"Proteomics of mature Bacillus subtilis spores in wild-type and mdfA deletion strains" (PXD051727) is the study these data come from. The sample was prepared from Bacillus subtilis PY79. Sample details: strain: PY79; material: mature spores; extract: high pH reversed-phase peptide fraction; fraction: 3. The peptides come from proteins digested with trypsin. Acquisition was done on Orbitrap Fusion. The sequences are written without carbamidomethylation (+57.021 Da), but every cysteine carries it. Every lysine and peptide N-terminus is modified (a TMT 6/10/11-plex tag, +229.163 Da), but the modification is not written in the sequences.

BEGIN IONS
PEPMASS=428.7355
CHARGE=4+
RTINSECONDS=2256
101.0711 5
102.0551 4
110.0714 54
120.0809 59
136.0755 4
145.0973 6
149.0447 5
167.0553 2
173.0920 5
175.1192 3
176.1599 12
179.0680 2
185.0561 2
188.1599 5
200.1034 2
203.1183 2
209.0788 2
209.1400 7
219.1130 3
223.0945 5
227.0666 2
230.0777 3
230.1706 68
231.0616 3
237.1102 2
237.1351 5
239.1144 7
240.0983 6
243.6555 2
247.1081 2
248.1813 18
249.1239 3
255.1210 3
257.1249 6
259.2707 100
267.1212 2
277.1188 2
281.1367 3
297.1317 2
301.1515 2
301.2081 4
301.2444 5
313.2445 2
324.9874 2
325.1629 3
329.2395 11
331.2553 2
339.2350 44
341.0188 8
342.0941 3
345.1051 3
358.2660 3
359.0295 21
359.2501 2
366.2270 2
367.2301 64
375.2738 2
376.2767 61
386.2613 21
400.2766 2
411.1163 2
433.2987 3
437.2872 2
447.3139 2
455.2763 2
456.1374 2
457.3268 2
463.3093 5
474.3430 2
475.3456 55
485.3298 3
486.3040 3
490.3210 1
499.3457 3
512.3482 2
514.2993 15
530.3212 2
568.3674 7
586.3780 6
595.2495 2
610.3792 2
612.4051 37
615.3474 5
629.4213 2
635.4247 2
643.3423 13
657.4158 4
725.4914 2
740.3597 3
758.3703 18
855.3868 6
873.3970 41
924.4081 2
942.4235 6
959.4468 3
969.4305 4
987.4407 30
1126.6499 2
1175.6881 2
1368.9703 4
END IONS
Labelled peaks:
ion	m/z
y1 +K	376.2767
y2 +V	475.3456
y3 +H	612.4051
y4 +I	725.4914
b1 +H	367.2301
b2 +F	514.2993
b3 +E	643.3423
b4 +D	758.3703
b5 +D	873.3970
b6 +N	987.4407
y1-H2O	358.2660
y1-NH3	359.2501
b4-H2O	740.3597
b5-H2O	855.3868
b6-H2O	969.4305
a1	339.2350
a2	486.3040
a3	615.3474
a6	959.4468
int. HV-CO	209.1400
int. DN	230.0777
int. DD	231.0616
int. HV	237.1351
int. FE-CO	249.1239
int. FE	277.1188
int. DDN	345.1051
imm. E	102.0551
imm. H	110.0714
imm. F	120.0809
cleaved tag	230.1706
Ranking:
1. HFEDDNIHVK (prob. 99%)
Molecular formula: C71[13C]8H120N18[15N]2O22
Cleavages seen: 9 of 9
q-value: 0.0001
Protein: Uncharacterized protein YkgA (ykgA, O34497)
Position in protein: 44-53
Organism: Bacillus subtilis
Order not shown by the fragments: none